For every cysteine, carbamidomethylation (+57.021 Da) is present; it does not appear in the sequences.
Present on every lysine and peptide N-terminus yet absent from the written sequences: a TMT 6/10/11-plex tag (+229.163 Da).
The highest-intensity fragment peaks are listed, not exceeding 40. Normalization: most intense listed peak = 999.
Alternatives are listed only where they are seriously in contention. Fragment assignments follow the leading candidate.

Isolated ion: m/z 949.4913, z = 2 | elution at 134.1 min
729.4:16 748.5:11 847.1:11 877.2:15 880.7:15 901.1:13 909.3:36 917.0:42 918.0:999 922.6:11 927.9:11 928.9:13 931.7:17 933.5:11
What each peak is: none made
Proposed sequence: GGLM[Oxidation]QCEELIAYLR
Confidence: uncertain
Observed mass: 1896.968 Da

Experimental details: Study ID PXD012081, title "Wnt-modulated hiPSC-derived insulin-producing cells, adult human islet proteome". Source species: Homo sapiens. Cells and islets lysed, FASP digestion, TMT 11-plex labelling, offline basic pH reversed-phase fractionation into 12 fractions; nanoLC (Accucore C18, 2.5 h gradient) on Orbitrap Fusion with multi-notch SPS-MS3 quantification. Sample details: run type: fraction series; material: hiPSC-derived pancreatic endocrine cells and adult pancreatic islets (mixed in TMT pool); extract: basic pH reversed-phase peptide fraction. Digest: trypsin. For these measurements the instrument was Orbitrap Fusion and fragmentation was done by CID. Low-resolution MS/MS; allow 0.5 m/z on fragment masses.